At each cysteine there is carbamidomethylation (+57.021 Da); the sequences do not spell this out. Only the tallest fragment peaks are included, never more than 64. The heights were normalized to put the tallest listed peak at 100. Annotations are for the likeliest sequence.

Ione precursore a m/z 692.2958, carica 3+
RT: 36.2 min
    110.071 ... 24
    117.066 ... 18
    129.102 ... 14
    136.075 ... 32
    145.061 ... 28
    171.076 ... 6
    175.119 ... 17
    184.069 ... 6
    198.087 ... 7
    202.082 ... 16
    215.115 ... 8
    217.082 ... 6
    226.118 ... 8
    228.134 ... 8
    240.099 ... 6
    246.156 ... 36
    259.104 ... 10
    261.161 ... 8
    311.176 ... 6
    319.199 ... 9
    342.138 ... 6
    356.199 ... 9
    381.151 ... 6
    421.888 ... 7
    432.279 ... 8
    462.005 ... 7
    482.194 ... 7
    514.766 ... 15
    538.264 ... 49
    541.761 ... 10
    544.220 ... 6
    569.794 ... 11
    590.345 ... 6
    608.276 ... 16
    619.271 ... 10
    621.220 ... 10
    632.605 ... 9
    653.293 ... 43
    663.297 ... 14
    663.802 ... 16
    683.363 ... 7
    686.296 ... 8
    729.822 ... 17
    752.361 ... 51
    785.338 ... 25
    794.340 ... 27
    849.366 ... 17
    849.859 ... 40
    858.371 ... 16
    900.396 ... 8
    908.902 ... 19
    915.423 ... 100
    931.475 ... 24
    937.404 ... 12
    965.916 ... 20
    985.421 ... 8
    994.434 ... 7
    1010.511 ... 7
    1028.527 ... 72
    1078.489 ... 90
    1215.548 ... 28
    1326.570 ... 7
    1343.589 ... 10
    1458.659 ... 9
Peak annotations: y1 = 175.119, y2 = 246.156, y4 = 538.264, y5 = 653.293, y6 = 752.361, y7 = 915.423, y8 = 1078.489, y9 = 1215.548, y9^2 = 608.276, y10 = 1343.589, y11^2 = 729.822, y12^2 = 794.340, y13^2 = 858.371, y14^2 = 908.902, y15^2 = 937.404, y16^2 = 965.916, y17^2 = 994.434, b2 = 145.061, b3 = 202.082, b4 = 259.104, y10-NH3 = 1326.570, y10-H2O^2 = 663.297, y10-NH3^2 = 663.802, y12-H2O^2 = 785.338, y13-H2O^2 = 849.366, y13-NH3^2 = 849.859, y17-H2O^2 = 985.421, b3-H2O = 184.069, b5-H2O = 342.138, a2 = 117.066, precursor-H2O^3 = 686.296, internal DQH = 381.151, internal DQHY = 544.220, immonium H = 110.071, immonium Y = 136.075
Proposed peptide: SGGGTQEDQHYYVDYEAR
ID confidence: 99%
Close rivals: none
Formula: C88H123N25O34
Calculated monoisotopic mass: 2073.8664 Da
Precursor error: -0.4 ppm
From protein: Bacterial alpha-2-macroglobulin MG10 domain-containing protein (TGME49_288000, S8EWM8)
Precursor neutral mass: 2073.866 Da
Order not fixed by the main ion series: Y15-E16

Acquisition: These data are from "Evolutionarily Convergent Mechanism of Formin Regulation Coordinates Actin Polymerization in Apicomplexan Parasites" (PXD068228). The sample derives from Toxoplasma gondii ME49. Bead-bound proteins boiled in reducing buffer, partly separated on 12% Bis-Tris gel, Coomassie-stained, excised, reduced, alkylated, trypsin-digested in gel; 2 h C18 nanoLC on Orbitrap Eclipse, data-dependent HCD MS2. Experimental condition: strain: ME49; extract: in-gel tryptic digest. The sample was digested using trypsin. MS used: Orbitrap Eclipse.